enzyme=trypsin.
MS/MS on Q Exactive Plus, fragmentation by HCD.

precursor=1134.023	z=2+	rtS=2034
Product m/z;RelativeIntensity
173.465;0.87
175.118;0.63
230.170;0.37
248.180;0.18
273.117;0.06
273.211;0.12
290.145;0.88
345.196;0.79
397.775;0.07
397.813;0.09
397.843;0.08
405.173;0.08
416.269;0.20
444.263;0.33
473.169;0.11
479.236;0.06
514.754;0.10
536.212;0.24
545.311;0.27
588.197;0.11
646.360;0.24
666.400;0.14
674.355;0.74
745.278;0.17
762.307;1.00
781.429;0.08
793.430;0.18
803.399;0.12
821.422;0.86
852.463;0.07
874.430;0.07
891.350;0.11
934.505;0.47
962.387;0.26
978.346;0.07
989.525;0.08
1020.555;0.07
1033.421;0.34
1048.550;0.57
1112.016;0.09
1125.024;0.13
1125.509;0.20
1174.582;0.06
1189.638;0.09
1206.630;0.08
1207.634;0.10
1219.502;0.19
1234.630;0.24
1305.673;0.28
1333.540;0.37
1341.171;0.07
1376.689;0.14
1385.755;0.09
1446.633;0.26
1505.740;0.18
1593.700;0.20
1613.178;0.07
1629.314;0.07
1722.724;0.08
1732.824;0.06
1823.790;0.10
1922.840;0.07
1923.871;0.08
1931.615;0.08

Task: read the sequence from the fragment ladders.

The neutral mass calculated from the precursor m/z 1134.023 and charge 2+ is 2266.031 Da.

y ladder, starting at 19.018 for water plus a proton, read from the C-terminus:
y1 175.118: +156.100 = R
y2 290.145: +115.027 = D
y3 405.173: +115.028 = D
y4 536.212: +131.039 = M
y6 762.307: +226.095 = a gap that may be E + P (this step gives no order)
y7 891.350: +129.043 = E
y8 962.387: +71.037 = A
y9 1033.421: +71.034 = A
y10 1219.502: +186.081 = W
y11 1333.540: +114.038 = N
y12 1446.633: +113.093 = L/I
y13 1593.700: +147.067 = F
y14 1722.724: +129.024 = E
y15 1823.790: +101.066 = T
y16 1922.840: +99.050 = V
From the last y ion to the intact peptide (MH+): 344.20 = D with the terminal +229.16

Stepping through the b ions from the N-terminus, beginning from a proton (1.007):
b1 345.196: +344.189 = D with the terminal +229.16
b2 444.263: +99.067 = V
b3 545.311: +101.048 = T
b4 674.355: +129.044 = E
b5 821.422: +147.067 = F
b6 934.505: +113.083 = L/I
b7 1048.550: +114.045 = N
b8 1234.630: +186.080 = W
b9 1305.673: +71.043 = A
b11 1505.740: +200.067 = a gap that may be A + E (this step gives no order)

So far the sequence reads (tmt)-DVTEFLNWAAE[226.095]MDDR, with masses in place of the unread parts. Each L may be isoleucine.

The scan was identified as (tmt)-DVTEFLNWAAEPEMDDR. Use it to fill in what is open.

226.095: PE, 226.095 by calculation
Total: 2266.042 Da calculated, 2266.031 Da from the precursor.

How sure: 0.99
Labelled peaks: 175.118 y1, 230.170 whole tag, 273.117 y2-NH3, 290.145 y2, 345.196 b1, 405.173 y3, 416.269 a2, 444.263 b2, 473.169 int(PEMD), 536.212 y4, 545.311 b3, 588.197 int(PEMDD), 646.360 a4, 674.355 b4, 745.278 y6-NH3, 762.307 y6, 793.430 a5, 821.422 b5, 891.350 y7, 934.505 b6, 962.387 y8, 1020.555 a7, 1033.421 y9, 1048.550 b7, 1125.024 prec-H2O^2, 1125.509 prec-NH3^2, 1206.630 a8, 1207.634 a8+i, 1219.502 y10, 1234.630 b8, 1305.673 b9, 1333.540 y11, 1376.689 b10, 1446.633 y12, 1505.740 b11, 1593.700 y13, 1722.724 y14, 1823.790 y15, 1922.840 y16